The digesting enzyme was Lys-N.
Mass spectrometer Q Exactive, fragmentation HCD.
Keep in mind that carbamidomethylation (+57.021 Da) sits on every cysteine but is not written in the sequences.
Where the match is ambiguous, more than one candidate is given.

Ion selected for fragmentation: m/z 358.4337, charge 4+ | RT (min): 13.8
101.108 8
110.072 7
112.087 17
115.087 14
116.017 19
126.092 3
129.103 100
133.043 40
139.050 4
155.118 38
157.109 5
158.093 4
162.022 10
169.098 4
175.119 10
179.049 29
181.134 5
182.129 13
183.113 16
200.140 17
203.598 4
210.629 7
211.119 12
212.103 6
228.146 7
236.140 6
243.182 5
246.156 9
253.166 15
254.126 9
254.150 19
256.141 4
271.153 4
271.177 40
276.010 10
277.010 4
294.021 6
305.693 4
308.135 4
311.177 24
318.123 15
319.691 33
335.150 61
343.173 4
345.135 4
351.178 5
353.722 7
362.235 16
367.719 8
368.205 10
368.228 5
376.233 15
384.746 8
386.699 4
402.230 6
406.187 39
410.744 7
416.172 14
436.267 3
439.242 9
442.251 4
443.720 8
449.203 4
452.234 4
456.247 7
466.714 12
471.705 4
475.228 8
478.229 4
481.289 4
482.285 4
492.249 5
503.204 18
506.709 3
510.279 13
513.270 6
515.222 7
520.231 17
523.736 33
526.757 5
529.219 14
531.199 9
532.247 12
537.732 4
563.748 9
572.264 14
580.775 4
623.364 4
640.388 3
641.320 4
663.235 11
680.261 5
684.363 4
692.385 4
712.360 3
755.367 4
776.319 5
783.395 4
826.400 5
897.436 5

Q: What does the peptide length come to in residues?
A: Residues: 12.

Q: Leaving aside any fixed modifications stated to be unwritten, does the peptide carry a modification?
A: No modifications to list.

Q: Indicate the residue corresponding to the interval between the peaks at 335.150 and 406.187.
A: Observed difference: 71.037. Matching residue: alanine (A). Residue mass: 71.037.

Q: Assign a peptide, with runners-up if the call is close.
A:
- KAAPNRLCNARC	0.99

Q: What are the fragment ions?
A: 179.049 (y1), 335.150 (y2), 406.187 (y3), 203.598 (y3²⁺), 520.231 (y4), 680.261 (y5), 475.228 (y7²⁺), 532.247 (y8²⁺), 580.775 (y9²⁺), 200.140 (b2), 271.177 (b3), 368.228 (b4), 319.691 (b6²⁺), 376.233 (b7²⁺), 456.247 (b8²⁺), 513.270 (b9²⁺), 318.123 (y2-NH3), 503.204 (y4-NH3), 663.235 (y5-NH3), 776.319 (y6-NH3), 466.714 (y7-NH3²⁺), 523.736 (y8-NH3²⁺), 572.264 (y9-NH3²⁺), 182.129 (b2-H2O), 183.113 (b2-NH3), 253.166 (b3-H2O), 254.150 (b3-NH3), 311.177 (b6-NH3²⁺), 367.719 (b7-NH3²⁺), 101.108 (a1), 243.182 (a3), 169.098 (internal AP), 212.103 (internal PN), 228.146 (internal AR), 271.153 (internal NR), 368.205 (internal PNR), 439.242 (internal APNR), 481.289 (internal PNRL), 641.320 (internal PNRLC), 755.367 (internal PNRLCN), 112.087 (imm(R-NH3)), 133.043 (imm(C(cam)))

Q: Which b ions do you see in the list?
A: b2, b3, b4, b6, b7, b8 and b9.